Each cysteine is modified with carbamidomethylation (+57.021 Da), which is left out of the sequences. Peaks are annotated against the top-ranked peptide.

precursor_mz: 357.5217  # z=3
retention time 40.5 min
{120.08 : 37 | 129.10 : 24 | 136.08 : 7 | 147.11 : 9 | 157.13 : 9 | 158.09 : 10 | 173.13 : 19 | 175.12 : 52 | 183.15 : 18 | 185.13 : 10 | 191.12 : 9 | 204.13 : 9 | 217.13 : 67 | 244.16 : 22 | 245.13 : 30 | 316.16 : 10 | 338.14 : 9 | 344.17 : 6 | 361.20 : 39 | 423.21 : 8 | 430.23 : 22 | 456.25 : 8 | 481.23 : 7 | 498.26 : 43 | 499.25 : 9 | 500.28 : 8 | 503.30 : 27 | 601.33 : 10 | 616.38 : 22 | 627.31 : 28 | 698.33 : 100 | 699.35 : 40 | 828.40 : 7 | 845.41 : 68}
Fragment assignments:
ion	m/z
y1 +R	175.12
y2 +W	361.20
y3 +H	498.26
y4 +E	627.31
y5 +A	698.33
y6 +F	845.41
y6++	423.21
y1-NH3	158.09
y2-NH3	344.17
y3-NH3	481.23
PF-CO internal	217.13
PF internal	245.13
PFA internal	316.16
AEH internal	338.14
imm(F)	120.08
Matches:
1. KPFAEHWR (99%)
Mods: none
Molecular formula: C51H71N15O11
From protein: Succinate dehydrogenase [ubiquinone] flavoprotein subunit, mitochondrial (Sdha, Q920L2)
Protein's organism: Rattus norvegicus
Stretches of unproven order: K1-P2

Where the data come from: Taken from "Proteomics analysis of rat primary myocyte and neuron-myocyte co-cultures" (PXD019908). The analysed material came from Rattus norvegicus. Recorded for this sample: material: neonatal cardiomyocyte and sympathetic neuron co-culture cells; treatment: co-culture with sympathetic stellate neurons. Digestion enzyme: trypsin. Data acquired on Q Exactive.